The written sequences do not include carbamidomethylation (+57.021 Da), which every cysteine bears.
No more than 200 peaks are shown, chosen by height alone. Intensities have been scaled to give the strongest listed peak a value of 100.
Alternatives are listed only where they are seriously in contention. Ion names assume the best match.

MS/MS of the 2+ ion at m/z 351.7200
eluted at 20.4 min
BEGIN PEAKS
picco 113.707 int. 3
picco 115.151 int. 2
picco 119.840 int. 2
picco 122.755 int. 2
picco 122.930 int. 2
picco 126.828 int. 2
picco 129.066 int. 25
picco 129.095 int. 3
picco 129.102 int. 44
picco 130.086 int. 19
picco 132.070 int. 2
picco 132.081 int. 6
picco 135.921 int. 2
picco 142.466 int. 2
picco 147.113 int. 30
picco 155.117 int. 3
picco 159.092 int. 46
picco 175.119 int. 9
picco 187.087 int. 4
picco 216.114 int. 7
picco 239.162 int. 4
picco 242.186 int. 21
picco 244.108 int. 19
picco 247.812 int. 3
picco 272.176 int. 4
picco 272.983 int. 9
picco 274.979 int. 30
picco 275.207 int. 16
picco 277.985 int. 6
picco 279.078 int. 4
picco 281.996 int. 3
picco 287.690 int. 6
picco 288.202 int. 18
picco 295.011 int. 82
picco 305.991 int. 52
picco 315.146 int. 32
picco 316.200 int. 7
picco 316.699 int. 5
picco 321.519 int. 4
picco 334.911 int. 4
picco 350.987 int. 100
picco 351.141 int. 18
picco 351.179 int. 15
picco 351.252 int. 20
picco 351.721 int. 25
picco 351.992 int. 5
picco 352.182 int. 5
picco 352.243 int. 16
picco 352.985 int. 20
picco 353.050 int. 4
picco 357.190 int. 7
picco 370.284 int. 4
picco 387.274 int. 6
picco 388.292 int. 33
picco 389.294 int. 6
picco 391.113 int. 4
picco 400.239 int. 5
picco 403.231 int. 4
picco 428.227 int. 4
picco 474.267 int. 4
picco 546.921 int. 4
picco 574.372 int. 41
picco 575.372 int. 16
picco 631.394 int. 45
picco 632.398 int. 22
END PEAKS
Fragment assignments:
| m/z | ion |
|---|---|
| 147.113 | y1 |
| 275.207 | y2 |
| 388.292 | y3 |
| 574.372 | y4 |
| 287.690 | y4^2 |
| 631.394 | y5 |
| 316.200 | y5^2 |
| 129.066 | b2 |
| 315.146 | b3 |
| 428.227 | b4 |
| 129.102 | y1-H2O |
| 130.086 | y1-NH3 |
| 370.284 | y3-H2O |
| 351.721 | p^2 |
| 216.114 | internal-GW-CO |
| 242.186 | internal-LK |
| 244.108 | internal-GW |
| 357.190 | internal-GWL |
| 159.092 | W immonium |
| 316.699 | y5^2 13C |
| 389.294 | y3 13C |
| 575.372 | y4 13C |
| 632.398 | y5 13C |
Likeliest peptide: AGWLKK (prob. 0.80) / AGWIKK (prob. 0.15)
The sequence fits with Ile and with Leu.

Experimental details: Taxonomy: Homo sapiens. Proteolysis: trypsin. Fragmentation was done with HCD.